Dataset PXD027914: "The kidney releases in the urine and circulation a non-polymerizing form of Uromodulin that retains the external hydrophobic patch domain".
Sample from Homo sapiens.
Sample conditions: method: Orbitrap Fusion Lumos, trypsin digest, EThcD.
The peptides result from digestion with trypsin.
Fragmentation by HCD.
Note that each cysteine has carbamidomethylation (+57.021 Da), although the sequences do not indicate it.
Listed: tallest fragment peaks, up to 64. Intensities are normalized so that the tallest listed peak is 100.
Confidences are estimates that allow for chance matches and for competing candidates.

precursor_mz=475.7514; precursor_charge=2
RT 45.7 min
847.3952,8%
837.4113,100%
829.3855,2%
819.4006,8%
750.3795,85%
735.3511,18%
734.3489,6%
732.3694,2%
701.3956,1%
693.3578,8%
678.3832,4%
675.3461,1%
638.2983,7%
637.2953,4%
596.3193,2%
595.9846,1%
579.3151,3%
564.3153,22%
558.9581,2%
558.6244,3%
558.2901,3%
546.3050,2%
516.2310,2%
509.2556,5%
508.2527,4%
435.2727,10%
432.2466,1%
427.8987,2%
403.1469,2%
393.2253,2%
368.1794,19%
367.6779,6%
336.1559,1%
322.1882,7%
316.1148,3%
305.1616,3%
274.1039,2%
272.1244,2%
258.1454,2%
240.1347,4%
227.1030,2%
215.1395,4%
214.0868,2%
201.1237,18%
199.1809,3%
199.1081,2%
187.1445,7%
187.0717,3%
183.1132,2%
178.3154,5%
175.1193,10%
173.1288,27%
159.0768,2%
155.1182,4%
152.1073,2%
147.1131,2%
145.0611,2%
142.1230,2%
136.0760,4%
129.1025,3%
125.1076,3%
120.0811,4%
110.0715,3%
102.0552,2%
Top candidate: LSGEEIFR (0.99)
PTMs: none | Monoisotopic mass: 949.4869 Da | Mass error: +1.4 ppm | Explained intensity: 69% | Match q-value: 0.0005 | From protein: Mannosyl-oligosaccharide 1,2-alpha-mannosidase IA (MAN1A1, P33908) | Position in protein: 295-302 | Organism: Homo sapiens | Termini: one end was not made by the enzyme | Order not shown by the fragments: none
Explained peaks: 102.0552 -> E immonium | 120.0811 -> F immonium | 145.0611 -> internal SG | 159.0768 -> internal GE-CO | 173.1288 -> a2 | 175.1193 -> y1 | 183.1132 -> b2-H2O | 187.0717 -> internal GE | 201.1237 -> b2 | 240.1347 -> b3-H2O | 258.1454 -> b3 | 274.1039 -> internal SGE | 305.1616 -> y2-NH3 | 316.1148 -> internal GEE | 322.1882 -> y2 | 403.1469 -> internal SGEE | 435.2727 -> y3 | 516.2310 -> b5 | 546.3050 -> y4-H2O | 564.3153 -> y4 | 675.3461 -> y5-H2O | 693.3578 -> y5 | 732.3694 -> y6-H2O | 750.3795 -> y6 | 819.4006 -> y7-H2O | 837.4113 -> y7